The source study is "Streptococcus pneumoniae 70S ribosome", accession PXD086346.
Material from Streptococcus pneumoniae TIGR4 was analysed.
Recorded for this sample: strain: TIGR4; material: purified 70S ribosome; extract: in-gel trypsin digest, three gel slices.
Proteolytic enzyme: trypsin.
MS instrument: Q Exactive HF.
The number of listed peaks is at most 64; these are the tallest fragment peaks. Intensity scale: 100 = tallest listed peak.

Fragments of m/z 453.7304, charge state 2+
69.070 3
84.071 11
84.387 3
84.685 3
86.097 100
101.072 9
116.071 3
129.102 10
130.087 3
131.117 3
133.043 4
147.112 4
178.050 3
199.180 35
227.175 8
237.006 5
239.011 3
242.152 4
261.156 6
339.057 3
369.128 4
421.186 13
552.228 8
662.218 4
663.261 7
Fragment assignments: {"y1 +K": 147.11, "y2 +N": 261.16, "y3 +C[+57.0215]": 421.19, "y4 +M": 552.23, "b2 +IL": 227.18, "y1-H2O": 129.10, "y1-NH3": 130.09, "y5-NH3": 663.26, "a2": 199.18, "int. LQ": 242.15, "L/I immonium": 86.10, "Q immonium": 101.07, "C(cam) immonium": 133.04}
Interpretation: ILQMC[+57.0215]NK
Conf.: 99%
Molecular formula: C37H67N11O11S2
Share of listed intensity explained: 81%
Bond coverage: 5 of 6
Protein: Capsular polysaccharide biosynthesis protein (SP_0103, A0A0H2UMZ0)
Precursor neutral mass: 905.446 Da
Residues whose order the peaks leave open: none